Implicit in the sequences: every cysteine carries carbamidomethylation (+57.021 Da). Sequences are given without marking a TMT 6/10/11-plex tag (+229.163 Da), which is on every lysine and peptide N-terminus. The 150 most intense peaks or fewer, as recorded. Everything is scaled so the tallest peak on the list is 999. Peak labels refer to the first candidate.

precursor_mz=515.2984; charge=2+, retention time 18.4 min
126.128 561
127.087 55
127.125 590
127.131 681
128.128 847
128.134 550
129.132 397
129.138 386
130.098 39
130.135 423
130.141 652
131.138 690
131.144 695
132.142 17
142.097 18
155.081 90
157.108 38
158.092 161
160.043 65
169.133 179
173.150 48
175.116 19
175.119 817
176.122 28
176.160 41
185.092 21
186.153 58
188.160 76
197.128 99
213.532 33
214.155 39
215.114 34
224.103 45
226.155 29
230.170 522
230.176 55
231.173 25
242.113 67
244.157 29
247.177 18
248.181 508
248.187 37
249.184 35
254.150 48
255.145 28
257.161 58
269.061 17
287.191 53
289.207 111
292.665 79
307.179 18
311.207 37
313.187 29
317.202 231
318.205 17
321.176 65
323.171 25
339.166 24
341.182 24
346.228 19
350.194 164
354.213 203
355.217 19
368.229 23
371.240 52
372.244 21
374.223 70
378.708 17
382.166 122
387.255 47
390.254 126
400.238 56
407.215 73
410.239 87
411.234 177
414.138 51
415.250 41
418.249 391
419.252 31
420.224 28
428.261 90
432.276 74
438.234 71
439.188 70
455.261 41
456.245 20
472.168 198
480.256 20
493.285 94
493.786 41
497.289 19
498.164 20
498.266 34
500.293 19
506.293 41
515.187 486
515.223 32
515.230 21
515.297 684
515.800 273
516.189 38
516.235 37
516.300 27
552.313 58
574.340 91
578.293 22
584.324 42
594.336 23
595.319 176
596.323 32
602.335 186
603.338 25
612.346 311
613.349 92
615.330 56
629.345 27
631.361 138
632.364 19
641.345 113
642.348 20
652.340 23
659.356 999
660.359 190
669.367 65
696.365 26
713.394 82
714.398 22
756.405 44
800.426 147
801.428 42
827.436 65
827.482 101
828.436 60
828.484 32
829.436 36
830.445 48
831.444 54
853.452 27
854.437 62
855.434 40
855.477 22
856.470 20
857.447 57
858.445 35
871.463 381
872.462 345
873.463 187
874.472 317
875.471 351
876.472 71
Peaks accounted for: 175.119 = y1, 371.240 = y3, 428.261 = y4, 612.346 = y6, 713.394 = y7, 317.202 = b1, 418.249 = b2, 602.335 = b4, 659.356 = b5, 756.405 = b6, 855.477 = b7, 157.108 = y1-H2O, 158.092 = y1-NH3, 257.161 = y2-NH3, 354.213 = y3-NH3, 411.234 = y4-NH3, 498.266 = y5-NH3, 594.336 = y6-H2O, 595.319 = y6-NH3, 696.365 = y7-NH3, 400.238 = b2-H2O, 497.289 = b3-H2O, 584.324 = b4-H2O, 641.345 = b5-H2O, 289.207 = a1, 390.254 = a2, 574.340 = a4, 631.361 = a5, 827.482 = a7, 506.293 = p-H2O^2+, 515.297 = p^2+, 127.087 = internal GP-CO, 155.081 = internal GP, 169.133 = internal PV-CO, 185.092 = internal PS, 197.128 = internal PV, 224.103 = internal PSG-H2O, 242.113 = internal PSG, 254.150 = internal GPV, 339.166 = internal PSGP, 341.182 = internal SGPV, 438.234 = internal PSGPV, 230.170 = whole tag, 126.128 = reporter, 127.125 = reporter, 127.131 = reporter, 128.128 = reporter, 128.134 = reporter, 129.132 = reporter, 129.138 = reporter, 130.135 = reporter, 130.141 = reporter, 131.138 = reporter, 131.144 = reporter, 132.142 = reporter 13C, 176.122 = y1 13C, 231.173 = whole tag 13C, 318.205 = b1 13C, 355.217 = y3-NH3 13C, 372.244 = y3 13C, 419.252 = b2 13C, 515.800 = p^2+ 13C, 516.300 = p^2+ 13C2, 596.323 = y6-NH3 13C, 603.338 = b4 13C, 613.349 = y6 13C, 632.364 = a5 13C, 642.348 = b5-H2O 13C, 660.359 = b5 13C, 714.398 = y7 13C, 828.484 = a7 13C
Likeliest peptide: STPSGPVR - firm
Modified residues: only the fixed ones | Elemental formula: C41[13C]4H77N12[15N]O14 | Calculated mass: 1028.5817 Da | Cleavages seen: 6 of 7 | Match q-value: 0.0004

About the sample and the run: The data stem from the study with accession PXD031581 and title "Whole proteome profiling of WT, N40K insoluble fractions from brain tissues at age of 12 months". The sample comes from Mus musculus. Digestion was done with trypsin. How were the spectra acquired? On Q Exactive HF, using HCD.